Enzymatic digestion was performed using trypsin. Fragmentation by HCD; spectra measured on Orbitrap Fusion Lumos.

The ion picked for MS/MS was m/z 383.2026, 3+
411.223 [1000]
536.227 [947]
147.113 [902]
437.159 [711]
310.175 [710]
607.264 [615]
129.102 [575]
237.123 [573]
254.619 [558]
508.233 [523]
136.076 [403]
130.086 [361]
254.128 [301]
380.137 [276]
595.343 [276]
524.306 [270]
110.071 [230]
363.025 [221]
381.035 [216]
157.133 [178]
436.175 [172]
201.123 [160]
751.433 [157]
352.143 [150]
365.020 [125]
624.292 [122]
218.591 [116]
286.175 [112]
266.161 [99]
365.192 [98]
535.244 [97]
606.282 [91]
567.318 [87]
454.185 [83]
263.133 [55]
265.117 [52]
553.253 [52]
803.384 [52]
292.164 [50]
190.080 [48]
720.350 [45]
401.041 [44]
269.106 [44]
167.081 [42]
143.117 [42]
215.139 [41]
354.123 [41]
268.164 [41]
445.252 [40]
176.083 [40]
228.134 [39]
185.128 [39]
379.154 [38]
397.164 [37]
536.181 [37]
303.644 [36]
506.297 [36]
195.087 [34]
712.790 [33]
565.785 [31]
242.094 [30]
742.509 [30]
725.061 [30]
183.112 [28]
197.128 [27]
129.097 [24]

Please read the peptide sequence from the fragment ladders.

A precursor at m/z 383.2026 with charge 3+ means a neutral mass of 1146.586 Da.

y series read C-terminus first; origin at water plus a proton (19.018):
y1 147.113: +128.095 = K
y2 310.175: +163.062 = Y
y3 411.223: +101.048 = T
y4 524.306: +113.083 = L/I
y5 595.343: +71.037 = A
y? 751.433: +156.090 = maybe R, or G + V; order not shown
MH+ - last y ion: 396.16 = a stretch of undetermined residues

Take a proton (1.007) as the start and read the b series from the N-terminus:
b? 397.164: +396.157 = a stretch of undetermined residues
b? 454.185: +57.021 = G
b? 553.253: +99.068 = V
b? 624.292: +71.039 = A

So far the sequence reads [gap 396.157]GVALTYK, with masses in place of the unread parts. I and L are not distinguished.

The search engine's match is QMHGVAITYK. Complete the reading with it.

QMH accounts for the 396.157 gap (calc. 396.158).
The whole peptide comes to 1146.586 Da, against 1146.586 measured.

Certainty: firm
Annotated peaks:
  147.113 y_1+ +K
  310.175 y_2+ +Y
  411.223 y_3+ +T
  524.306 y_4+ +I
  595.343 y_5+ +A
  751.433 y_7+ +GV
  397.164 b_3+ +QMH
  454.185 b_4+ +G
  553.253 b_5+ +V
  624.292 b_6+ +A
  129.102 y_1-H2O+
  130.086 y_1-NH3+
  292.164 y_2-H2O+
  506.297 y_4-H2O+
  242.094 b_2-H2O+
  379.154 b_3-H2O+
  380.137 b_3-NH3+
  190.080 b_3-H2O++
  436.175 b_4-H2O+
  437.159 b_4-NH3+
  218.591 b_4-H2O++
  535.244 b_5-H2O+
  536.227 b_5-NH3+
  606.282 b_6-H2O+
  607.264 b_6-NH3+
  303.644 b_6-H2O++
  720.350 b_7-NH3+
  157.133 internal AI-CO
  185.128 internal AI
  195.087 internal HG
  197.128 internal IT-H2O
  215.139 internal IT
  228.134 internal GVA
  237.123 internal TY-CO
  265.117 internal TY
  268.164 internal AIT-H2O
  269.106 internal MH
  286.175 internal AIT
  365.192 internal HGVA
  110.071 imm. H
  136.076 imm. Y